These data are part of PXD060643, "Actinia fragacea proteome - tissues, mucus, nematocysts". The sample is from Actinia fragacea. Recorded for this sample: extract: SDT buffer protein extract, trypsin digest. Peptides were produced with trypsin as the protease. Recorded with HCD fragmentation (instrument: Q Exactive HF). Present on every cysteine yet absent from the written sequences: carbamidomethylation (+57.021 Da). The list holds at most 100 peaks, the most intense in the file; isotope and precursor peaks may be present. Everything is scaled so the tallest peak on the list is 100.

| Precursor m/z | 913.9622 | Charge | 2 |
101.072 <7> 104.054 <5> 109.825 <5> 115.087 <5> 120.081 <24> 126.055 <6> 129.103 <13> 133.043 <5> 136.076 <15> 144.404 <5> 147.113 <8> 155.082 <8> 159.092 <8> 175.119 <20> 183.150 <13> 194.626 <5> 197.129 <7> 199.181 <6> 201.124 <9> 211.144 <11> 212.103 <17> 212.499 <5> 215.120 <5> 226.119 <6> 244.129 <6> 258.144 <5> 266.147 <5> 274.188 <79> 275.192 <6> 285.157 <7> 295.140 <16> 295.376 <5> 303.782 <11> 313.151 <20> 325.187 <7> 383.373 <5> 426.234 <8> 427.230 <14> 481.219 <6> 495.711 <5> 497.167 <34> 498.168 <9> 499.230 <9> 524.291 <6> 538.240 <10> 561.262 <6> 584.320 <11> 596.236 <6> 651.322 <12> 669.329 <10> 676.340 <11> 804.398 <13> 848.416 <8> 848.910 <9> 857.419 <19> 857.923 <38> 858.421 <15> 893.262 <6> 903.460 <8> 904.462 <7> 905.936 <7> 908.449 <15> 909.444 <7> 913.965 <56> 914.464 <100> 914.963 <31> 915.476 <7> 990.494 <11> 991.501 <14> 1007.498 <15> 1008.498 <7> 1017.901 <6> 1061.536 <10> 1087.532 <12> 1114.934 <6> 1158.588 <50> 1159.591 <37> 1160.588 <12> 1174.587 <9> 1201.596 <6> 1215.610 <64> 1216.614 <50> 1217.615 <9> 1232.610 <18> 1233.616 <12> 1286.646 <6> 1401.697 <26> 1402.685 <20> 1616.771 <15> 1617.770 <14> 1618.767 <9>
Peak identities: 175.119 (y1), 274.188 (y2), 676.340 (y5), 804.398 (y6), 903.460 (y7), 990.494 (y8), 1061.536 (y9), 1158.588 (y10), 1215.610 (y11), 1401.697 (y12), 1616.771 (y15), 857.419 (y16++), 211.144 (b2), 325.187 (b4), 426.234 (b5), 669.329 (b7), 848.416 (y16-H2O++), 848.910 (y16-NH3++), 651.322 (b7-H2O), 183.150 (a2), 913.965 (prec++), 155.082 (internal-PG), 212.103 (internal-PGG), 226.119 (internal-GPA), 258.144 (internal-ASV), 313.151 (internal-PGGT), 499.230 (internal-PGGTW), 101.072 (immonium Q), 159.092 (immonium W), 275.192 (y2 M+1), 857.923 (y16++ M+1), 858.421 (y16++ M+2), 904.462 (y7 M+1), 914.464 (prec++ M+1), 914.963 (prec++ M+2), 1159.591 (y10 M+1), 1160.588 (y10 M+2), 1216.614 (y11 M+1), 1217.615 (y11 M+2), 1617.770 (y15 M+1), 1618.767 (y15 M+2)
Sequences that fit:
1. LPGGTWGPASVQWTDVR 99%
Formula: C83H123N23O24
Monoisotopic mass: 1825.9111 Da
Backbone bonds with an ion: 13 of 16
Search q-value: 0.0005
Source protein: Myoferlin-like isoform X1 (LOC116291269, A0A6P8HEV5)
Position in protein: 942-958
Precursor neutral mass: 1825.910 Da